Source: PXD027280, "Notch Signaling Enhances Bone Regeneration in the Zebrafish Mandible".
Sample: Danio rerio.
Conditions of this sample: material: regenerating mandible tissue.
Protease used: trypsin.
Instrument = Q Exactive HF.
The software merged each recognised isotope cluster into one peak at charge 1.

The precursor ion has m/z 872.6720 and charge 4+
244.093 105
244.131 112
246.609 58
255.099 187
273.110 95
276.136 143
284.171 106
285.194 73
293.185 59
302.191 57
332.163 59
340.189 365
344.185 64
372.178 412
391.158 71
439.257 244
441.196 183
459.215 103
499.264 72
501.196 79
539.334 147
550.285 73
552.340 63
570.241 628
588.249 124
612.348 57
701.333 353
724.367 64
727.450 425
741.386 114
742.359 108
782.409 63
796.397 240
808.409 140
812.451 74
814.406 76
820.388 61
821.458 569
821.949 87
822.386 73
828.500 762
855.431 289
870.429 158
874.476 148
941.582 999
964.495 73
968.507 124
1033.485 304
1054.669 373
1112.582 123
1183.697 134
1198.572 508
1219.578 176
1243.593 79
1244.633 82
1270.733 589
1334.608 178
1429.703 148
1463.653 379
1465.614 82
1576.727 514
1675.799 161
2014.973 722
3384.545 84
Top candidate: AAGLWDQLLDDFQPEIVIEDWYEESQLHK (near certain, 99%)
Molecular formula: C160H231N37O51 | Theoretical neutral mass: 3486.6620 Da | Explained intensity: 33% | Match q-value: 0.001 | Source protein: F-box only protein 50 (nccrp1, Q568V3) | Position in protein: 122-150 | Organism: Danio rerio | Precursor neutral mass: 3486.659 Da | Stretches of unproven order: A1-W5, D6-Q7, F12-Q13, P14-I16, S25-L27, H28-K29
Interpreted peaks: 284.171 y2, 391.158 DFQ internal, 439.257 PEIV internal, 499.264 b5, 552.340 PEIVI internal, 612.348 y5, 724.367 y6-NH3, 741.386 y6, 742.359 b7, 855.431 b8, 870.429 y7, 968.507 b9, 1033.485 y8, 1198.572 b11, 1219.578 y9, 1334.608 y10, 1463.653 y11, 1576.727 y12, 1675.799 y13, 2014.973 y16